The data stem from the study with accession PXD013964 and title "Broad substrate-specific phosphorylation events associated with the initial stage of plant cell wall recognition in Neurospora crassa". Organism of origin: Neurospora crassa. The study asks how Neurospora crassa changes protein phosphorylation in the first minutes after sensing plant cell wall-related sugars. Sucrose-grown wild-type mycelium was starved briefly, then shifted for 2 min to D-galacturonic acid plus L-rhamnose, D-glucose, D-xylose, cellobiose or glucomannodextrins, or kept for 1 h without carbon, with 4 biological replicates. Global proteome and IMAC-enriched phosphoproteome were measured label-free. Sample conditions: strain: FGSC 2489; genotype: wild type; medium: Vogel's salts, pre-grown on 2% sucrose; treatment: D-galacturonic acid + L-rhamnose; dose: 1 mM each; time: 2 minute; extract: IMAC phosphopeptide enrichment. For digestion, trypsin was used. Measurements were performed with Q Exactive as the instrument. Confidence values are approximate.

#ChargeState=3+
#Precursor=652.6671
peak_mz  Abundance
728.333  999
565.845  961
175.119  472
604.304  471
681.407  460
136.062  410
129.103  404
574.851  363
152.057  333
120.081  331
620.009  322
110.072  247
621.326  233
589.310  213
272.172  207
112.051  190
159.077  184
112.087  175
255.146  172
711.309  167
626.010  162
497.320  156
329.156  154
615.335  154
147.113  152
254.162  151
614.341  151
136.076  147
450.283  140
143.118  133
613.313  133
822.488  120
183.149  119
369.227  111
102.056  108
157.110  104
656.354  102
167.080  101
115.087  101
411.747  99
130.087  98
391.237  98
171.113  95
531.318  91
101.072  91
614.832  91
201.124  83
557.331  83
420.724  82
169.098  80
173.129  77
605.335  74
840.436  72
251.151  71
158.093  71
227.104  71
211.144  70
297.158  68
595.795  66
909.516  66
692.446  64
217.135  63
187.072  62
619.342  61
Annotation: 175.119 -> y1+; 272.172 -> y2+; 681.407 -> y6+; 614.832 -> y10++; 329.156 -> b3+; 728.333 -> b7+; 157.110 -> y1-H2O+; 158.093 -> y1-NH3+; 254.162 -> y2-H2O+; 255.146 -> y2-NH3+; 565.845 -> y10-H3PO4++; 711.309 -> b7-NH3+; 589.310 -> b11-H3PO4++; 620.009 -> precursor-H3PO4+++; 297.158 -> internal PAQ; 101.072 -> imm. Q; 112.087 -> imm. R-NH3
Sequence: RGDINGDPLRT[+79.9663]PAQIPR
Confidence in the match: 90%
Bonds covered: 5 of 16
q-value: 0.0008
From protein: DNA replication licensing factor MCM4 (NCU02539, Q7SHS5)
Position in protein: 152-168
Species: Neurospora crassa
Neutral mass: 1954.979 Da
Residues the ladder does not order: R1-D3, I4-D7, P8-T11, P12-I15